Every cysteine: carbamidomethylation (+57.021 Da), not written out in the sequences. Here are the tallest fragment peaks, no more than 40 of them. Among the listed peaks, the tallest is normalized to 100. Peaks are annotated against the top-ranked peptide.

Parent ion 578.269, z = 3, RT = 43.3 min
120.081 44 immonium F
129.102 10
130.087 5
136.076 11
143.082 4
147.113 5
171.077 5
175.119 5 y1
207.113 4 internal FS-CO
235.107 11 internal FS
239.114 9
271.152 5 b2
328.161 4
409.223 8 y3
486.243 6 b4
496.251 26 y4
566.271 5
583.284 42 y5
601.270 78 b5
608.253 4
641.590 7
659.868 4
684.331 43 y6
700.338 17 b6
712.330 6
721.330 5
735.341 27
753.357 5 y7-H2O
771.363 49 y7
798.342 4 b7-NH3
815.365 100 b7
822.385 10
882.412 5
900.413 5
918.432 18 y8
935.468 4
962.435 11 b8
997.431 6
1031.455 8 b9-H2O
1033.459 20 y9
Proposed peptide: NRTNDVDFSTSSFSR
Confidence: 0.99
Other contenders: none
Modifications: none | Theoretical neutral mass: 1731.7812 Da | Protein: Zinc finger MYM-type protein 2 (ZMYM2, Q9UBW7) | Location: 148-162 | Species: Homo sapiens | Measured neutral mass: 1731.785 Da | Order not fixed by the main ion series: N1-R2, T3-N4, F13-S14

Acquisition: Source species: Homo sapiens. Sample details: strain: U2OS; treatment: hydroxyurea; time: 2 h; extract: His10-SUMO-2 conjugate purification (denaturing). Enzyme used for proteolysis: trypsin. Note that fragmentation was by HCD.